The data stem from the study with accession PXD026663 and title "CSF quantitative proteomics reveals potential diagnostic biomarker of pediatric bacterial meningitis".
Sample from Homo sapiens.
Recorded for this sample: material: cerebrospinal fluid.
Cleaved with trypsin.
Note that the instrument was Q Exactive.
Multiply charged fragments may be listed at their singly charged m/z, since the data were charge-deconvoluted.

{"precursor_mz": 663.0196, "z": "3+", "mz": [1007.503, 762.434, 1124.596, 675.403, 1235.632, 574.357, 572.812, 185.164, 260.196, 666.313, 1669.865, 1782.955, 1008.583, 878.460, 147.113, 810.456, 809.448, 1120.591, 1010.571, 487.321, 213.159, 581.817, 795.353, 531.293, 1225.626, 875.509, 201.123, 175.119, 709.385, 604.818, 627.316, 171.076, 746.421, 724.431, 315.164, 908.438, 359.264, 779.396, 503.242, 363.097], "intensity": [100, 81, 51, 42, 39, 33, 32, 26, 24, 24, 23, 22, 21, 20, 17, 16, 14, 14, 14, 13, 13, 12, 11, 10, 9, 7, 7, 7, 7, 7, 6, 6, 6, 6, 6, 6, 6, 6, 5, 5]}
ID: VLEPMPSTAE[+57.0215]ISTSGAVLK
Estimated confidence: about even
Alternatives: VLE[+57.0215]PMPSTAEISTSGAVLK (less likely); VLEPM[+57.0215]PSTAEISTSGAVLK (less likely)
From protein: Contactin-1 (CNTN1, Q12860) | Residues: 278-296 | Protein's organism: Homo sapiens | Precursor neutral mass: 1986.037 Da
Labelled peaks (first sequence): 147.113: y1 | 185.164: a2 | 213.159: b2 | 260.196: y2 | 315.164: internal SGAV | 359.264: y3 | 487.321: y5 | 531.293: y10++ | 574.357: y6 | 675.403: y7 | 709.385: y14++ | 762.434: y8 | 875.509: y9